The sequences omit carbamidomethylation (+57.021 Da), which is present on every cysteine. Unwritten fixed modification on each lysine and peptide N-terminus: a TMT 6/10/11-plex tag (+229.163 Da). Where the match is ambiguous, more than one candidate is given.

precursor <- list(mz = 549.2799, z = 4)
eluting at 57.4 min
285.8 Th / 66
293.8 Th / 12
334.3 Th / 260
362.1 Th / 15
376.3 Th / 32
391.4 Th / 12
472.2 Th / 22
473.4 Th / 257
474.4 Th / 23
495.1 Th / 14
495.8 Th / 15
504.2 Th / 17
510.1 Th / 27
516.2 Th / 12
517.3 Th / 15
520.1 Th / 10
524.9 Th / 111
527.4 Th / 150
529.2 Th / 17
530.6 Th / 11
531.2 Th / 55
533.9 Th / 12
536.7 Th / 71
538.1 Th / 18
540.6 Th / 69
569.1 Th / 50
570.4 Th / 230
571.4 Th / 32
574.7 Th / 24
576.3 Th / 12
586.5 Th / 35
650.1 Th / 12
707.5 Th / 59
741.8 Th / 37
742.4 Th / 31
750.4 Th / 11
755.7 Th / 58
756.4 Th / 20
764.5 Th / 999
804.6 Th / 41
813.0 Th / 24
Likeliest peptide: YNQTHYDFDNPPPK
How sure: 99%
Modified residues: only the fixed ones; Precursor mass error: +0.4 ppm; Share of listed intensity explained: 66%; Bonds covered: 5 of 13; Protein: Splicing factor Cactin (CACTIN, Q8WUQ7); Protein's organism: Homo sapiens; Order taken from the database: Y1-D9
Annotated peaks:
ion	m/z
y3^2	285.8
y4^2	334.3
y1	376.3
y2	473.4
y2 isotope	474.4
y3	570.4
y3 isotope	571.4
b9^2	707.5
b10^2	764.5
b11^2	813.0

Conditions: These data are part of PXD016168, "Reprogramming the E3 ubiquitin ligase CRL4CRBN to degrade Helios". Derived from Homo sapiens. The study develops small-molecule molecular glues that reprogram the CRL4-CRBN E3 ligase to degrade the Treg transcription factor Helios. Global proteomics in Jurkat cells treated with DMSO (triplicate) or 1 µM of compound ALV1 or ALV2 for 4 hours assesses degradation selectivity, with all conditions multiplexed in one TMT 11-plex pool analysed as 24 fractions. The sample: run type: fraction series; strain: Jurkat; material: cells; health: T-cell acute lymphoblastic leukemia cell line; time: 4 hours; tmt channels: vehicle (DMSO) x3, ALV1 1 µM, ALV2 1 µM; fraction: 23. Digestion protease: trypsin. Data were collected with CID fragmentation on Orbitrap Fusion Lumos. Expect fragment mass errors of up to 0.5 m/z.